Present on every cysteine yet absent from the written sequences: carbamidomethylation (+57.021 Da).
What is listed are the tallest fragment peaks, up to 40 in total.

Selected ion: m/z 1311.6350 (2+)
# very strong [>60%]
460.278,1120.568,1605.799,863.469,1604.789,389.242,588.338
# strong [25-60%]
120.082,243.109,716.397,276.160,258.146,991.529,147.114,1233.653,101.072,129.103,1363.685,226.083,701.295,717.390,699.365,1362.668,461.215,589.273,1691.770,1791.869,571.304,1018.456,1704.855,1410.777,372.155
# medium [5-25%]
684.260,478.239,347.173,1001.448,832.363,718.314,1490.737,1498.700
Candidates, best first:
1. AFQNQENSVNQEIEQFQQAIEK	near certain, 99%
Mods: none | Share of listed intensity explained: 81% | Backbone bonds with an ion: 17 of 21 | Protein: Structural maintenance of chromosomes protein 6 (SMC6, Q96SB8) | Protein's organism: Homo sapiens | Neutral mass: 2621.255 Da
Matched peaks: [(101.072, "Q immonium"), (120.082, "F immonium"), (129.103, "y1-H2O+"), (147.114, "y1+"), (243.109, "int QN"), (258.146, "y2-H2O+"), (276.160, "y2+"), (347.173, "b3+"), (372.155, "int NQE"), (389.242, "y3+"), (460.278, "y4+"), (461.215, "b4+"), (571.304, "y5-NH3+"), (588.338, "y5+"), (589.273, "b5+"), (699.365, "y6-NH3+"), (701.295, "b6-NH3+"), (716.397, "y6+"), (718.314, "b6+"), (832.363, "b7+"), (863.469, "y7+"), (991.529, "y8+"), (1001.448, "b9-NH3+"), (1018.456, "b9+"), (1120.568, "y9+"), (1233.653, "y10+"), (1490.737, "y12+"), (1604.789, "y13+"), (1605.799, "y13+ isotope")]

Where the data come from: The origin of the sample is Homo sapiens. Conditions of this sample: material: cell line; strain: A2780. The proteins had been digested by trypsin. The fragments were produced by HCD.